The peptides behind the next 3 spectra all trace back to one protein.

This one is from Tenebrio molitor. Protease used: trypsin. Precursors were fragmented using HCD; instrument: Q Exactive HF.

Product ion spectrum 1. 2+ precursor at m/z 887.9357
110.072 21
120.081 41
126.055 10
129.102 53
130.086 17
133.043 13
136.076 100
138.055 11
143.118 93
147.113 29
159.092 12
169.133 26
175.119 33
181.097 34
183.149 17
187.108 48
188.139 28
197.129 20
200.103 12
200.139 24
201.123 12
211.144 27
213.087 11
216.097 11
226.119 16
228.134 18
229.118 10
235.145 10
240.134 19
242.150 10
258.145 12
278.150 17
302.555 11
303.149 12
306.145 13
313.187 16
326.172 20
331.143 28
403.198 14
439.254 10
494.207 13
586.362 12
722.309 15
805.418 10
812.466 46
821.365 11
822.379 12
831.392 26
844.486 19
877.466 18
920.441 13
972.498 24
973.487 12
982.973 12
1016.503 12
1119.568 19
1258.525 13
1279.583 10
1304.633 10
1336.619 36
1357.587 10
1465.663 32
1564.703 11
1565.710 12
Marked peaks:
- 120.081: immonium F
- 133.043: immonium C(cam)
- 175.119: y1
- 183.149: a2
- 211.144: b2
- 326.172: int(PVE)
- 439.254: b4
- 586.362: y5
- 812.466: y7
- 822.379: y14-H2O++
- 831.392: y14++
- 972.498: y8
- 1119.568: y9
- 1279.583: y10
- 1336.619: y11
- 1465.663: y12
- 1564.703: y13
- 1565.710: y13 isotope
Top candidate: IPVEGC[+57.0215]FC[+57.0215]PEGQLLR
Confidence in the match: secure, 99%

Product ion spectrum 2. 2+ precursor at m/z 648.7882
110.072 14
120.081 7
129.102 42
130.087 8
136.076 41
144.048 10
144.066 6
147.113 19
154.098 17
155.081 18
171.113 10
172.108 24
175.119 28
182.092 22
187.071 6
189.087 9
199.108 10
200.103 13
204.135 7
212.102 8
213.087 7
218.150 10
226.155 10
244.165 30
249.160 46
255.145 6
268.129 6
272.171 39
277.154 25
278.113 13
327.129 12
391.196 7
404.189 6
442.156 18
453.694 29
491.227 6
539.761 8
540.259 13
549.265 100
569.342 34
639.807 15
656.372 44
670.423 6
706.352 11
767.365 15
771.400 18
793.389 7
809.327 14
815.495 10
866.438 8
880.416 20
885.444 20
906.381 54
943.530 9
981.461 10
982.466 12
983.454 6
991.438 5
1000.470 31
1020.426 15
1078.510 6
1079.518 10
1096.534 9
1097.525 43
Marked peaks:
- 129.102: y1-H2O
- 130.087: y1-NH3
- 136.076: immonium Y
- 147.113: y1
- 226.155: y2-H2O
- 244.165: y2
- 249.160: a2
- 277.154: b2
- 391.196: b3
- 453.694: y8++
- 491.227: y4
- 809.327: y7
- 906.381: y8
- 1020.426: y9
Top candidate: IYNPC[+57.0215]GTSC[+57.0215]PK
Confidence in the match: secure, 99%

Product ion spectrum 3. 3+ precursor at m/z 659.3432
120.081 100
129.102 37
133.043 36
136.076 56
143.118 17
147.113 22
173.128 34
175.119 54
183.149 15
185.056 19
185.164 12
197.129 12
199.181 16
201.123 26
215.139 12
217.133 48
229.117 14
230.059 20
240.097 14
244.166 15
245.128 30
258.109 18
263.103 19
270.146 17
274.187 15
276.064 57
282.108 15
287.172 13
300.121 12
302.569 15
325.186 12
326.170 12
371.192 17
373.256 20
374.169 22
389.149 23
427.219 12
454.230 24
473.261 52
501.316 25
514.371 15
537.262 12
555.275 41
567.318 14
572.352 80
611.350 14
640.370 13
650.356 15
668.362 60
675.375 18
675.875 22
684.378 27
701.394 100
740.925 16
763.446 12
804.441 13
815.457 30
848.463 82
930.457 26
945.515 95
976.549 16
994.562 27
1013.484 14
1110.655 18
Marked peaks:
- 120.081: immonium F
- 175.119: y1
- 197.129: int(PV)
- 201.123: int(VE-CO)
- 217.133: int(PF-CO)
- 229.117: int(VE)
- 240.097: int(EQ-H2O)
- 245.128: int(PF)
- 258.109: int(EQ)
- 263.103: int(FD)
- 274.187: y2
- 326.170: int(PVE)
- 371.192: int(EQI)
- 373.256: y3
- 374.169: int(PFE)
- 427.219: b4
- 454.230: int(PVEQ)
- 473.261: y8++
- 501.316: y4
- 537.262: b5-H2O
- 555.275: b5
- 572.352: y5
- 640.370: a6
- 650.356: b6-H2O
- 668.362: b6
- 701.394: y6
- 848.463: y7
- 930.457: b8
- 945.515: y8
Top candidate: TPVEQIFDTPFEAQVVR
Confidence in the match: secure, 98%

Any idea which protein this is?
Hemocytin (GEV33_003675, A0A8J6HI03).